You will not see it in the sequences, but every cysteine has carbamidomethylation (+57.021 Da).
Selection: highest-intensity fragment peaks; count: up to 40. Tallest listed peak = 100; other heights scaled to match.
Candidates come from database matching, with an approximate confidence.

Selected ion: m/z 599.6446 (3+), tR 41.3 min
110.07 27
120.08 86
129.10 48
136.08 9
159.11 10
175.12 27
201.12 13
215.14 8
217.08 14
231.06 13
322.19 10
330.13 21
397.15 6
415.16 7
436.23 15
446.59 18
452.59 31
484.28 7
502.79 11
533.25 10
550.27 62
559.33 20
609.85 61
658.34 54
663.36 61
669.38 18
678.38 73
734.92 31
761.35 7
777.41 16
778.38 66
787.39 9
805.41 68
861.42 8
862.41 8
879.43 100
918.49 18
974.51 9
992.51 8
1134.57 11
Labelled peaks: 120.08: immonium F | 175.12: y_1 | 215.14: int LT | 217.08: int TD | 322.19: y_2 | 436.23: y_3 | 533.25: y_4-NH3 | 550.27: y_4 | 658.34: b_6 | 663.36: y_5 | 761.35: y_6-NH3 | 777.41: a_7 | 778.38: y_6 | 787.39: b_7-H2O | 805.41: b_7 | 861.42: y_7-H2O | 862.41: y_7-NH3 | 879.43: y_7 | 918.49: b_8 | 974.51: y_8-H2O | 992.51: y_8 | 1134.57: b_10
Best candidate: KVSVEDFLTDLNNFR (secure, 99%)
Precursor mass error: +0.8 ppm
Matched intensity: 61%
Taxon: Homo sapiens
Order not shown by the fragments: K1-D6

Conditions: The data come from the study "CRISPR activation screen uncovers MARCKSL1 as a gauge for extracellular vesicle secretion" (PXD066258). Organism: Homo sapiens. The protein sample was treated with trypsin for digestion. Spectra were acquired by HCD fragmentation.